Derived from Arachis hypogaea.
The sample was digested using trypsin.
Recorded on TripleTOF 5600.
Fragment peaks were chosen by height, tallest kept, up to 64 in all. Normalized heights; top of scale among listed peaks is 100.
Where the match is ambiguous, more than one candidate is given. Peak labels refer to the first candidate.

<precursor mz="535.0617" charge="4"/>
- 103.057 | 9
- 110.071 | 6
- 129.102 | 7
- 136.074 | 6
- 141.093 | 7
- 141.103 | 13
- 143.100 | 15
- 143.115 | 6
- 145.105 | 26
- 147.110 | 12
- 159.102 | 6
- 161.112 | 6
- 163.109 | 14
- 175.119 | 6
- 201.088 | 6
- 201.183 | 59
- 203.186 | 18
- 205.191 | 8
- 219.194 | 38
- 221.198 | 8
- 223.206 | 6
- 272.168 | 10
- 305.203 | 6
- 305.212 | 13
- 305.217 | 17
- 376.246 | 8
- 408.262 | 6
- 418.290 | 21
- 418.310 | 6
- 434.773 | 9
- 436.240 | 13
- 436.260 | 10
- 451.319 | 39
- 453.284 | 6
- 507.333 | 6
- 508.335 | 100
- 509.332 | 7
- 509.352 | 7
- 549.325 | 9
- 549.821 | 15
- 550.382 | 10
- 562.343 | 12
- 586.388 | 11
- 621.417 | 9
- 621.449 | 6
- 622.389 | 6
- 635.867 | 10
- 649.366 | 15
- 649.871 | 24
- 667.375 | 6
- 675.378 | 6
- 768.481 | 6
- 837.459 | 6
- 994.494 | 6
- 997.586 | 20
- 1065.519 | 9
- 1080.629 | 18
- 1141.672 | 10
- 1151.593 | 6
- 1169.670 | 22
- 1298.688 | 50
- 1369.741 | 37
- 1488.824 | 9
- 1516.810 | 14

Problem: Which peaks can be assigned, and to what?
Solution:
  305.212 cleaved tag
  408.262 a1
  434.773 b2^2
  436.260 b1
  451.319 y1
  508.335 y2
  549.821 b4^2
  621.417 y3
  649.871 b6^2
  768.481 y4
  997.586 b3
  1080.629 b4-H2O
  1141.672 a5
  1169.670 b5
  1298.688 b6
  1369.741 b7
  1488.824 a8
  1516.810 b8

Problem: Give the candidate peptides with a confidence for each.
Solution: [+304.2054]-MK[+304.2054]ETAEAFLGK[+304.2054] [99%]